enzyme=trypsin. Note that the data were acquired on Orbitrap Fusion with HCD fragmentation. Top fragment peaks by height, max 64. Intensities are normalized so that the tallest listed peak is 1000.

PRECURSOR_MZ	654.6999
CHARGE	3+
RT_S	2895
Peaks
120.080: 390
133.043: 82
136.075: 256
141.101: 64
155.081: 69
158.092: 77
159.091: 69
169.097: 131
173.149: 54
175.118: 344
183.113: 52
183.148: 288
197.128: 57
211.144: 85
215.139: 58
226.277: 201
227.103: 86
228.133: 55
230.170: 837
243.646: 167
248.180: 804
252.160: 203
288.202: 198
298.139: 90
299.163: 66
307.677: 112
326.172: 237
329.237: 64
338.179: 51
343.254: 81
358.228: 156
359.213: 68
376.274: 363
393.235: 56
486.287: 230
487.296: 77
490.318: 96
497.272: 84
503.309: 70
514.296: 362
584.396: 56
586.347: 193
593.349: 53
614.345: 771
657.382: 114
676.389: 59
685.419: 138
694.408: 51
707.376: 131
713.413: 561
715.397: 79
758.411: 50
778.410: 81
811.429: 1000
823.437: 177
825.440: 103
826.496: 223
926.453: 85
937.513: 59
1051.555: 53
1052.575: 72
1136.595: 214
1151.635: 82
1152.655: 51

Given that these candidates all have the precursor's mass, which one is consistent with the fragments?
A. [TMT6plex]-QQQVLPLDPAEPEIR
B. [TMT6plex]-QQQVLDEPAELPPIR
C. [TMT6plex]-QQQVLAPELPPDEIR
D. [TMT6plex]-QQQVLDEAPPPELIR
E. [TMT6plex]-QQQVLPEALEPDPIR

[TMT6plex]-QQQVLPLDPAEPEIR, choice A. b and y ions matched in the spectrum: 11 for A, 8 for B, 8 for C, 8 for D and 9 for E.

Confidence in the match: 99%
Identified fragments: y1 175.118 | y2 288.202 | y4 514.296 | y7 811.429 | y8 926.453 | y10 1136.595 | b1 358.228 | b2 486.287 | b3 614.345 | b4 713.413 | b5 826.496 | y1-NH3 158.092 | y4-NH3 497.272 | a3 586.347 | a4 685.419 | PAE internal 298.139 | PLD internal 326.172 | tag ion 230.170